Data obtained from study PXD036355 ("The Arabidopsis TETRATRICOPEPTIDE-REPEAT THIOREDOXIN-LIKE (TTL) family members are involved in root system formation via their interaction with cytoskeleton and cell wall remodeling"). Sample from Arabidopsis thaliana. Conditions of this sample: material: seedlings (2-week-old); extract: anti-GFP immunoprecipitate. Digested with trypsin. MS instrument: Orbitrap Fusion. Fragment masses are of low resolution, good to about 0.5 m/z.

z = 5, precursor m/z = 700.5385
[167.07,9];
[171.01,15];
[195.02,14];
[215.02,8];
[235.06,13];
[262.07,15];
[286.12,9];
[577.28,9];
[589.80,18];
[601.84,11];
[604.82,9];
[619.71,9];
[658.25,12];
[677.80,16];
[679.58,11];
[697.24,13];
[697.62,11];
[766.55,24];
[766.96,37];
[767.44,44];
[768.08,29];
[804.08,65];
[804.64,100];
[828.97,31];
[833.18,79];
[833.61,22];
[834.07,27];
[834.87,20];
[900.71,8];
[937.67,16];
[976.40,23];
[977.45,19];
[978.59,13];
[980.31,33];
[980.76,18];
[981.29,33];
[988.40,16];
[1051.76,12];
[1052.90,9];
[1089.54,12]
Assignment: GIDFKEDGNILGHKLEYNYNSHN[+0.9840]VYIMADK 50% / GIDFKEDGNILGHKLEYNYN[+0.9840]SHNVYIMADK 15% / GIDFKEDGNILGHKLEYN[+0.9840]YNSHNVYIMADK 15% / something unlisted 20%
Precursor neutral mass: 3497.656 Da
Marked peaks, assuming the first:
167.07 y_3++
171.01 b_2+
262.07 y_2+
286.12 b_3+
577.28 y_5+
589.80 y_10++ or b_16+++
601.84 b_11++
697.24 precursor-H2O^5
766.55 y_19+++
804.08 y_20+++
976.40 b_9+
980.31 y_25+++
988.40 y_16++
1051.76 y_17++
1089.54 b_10+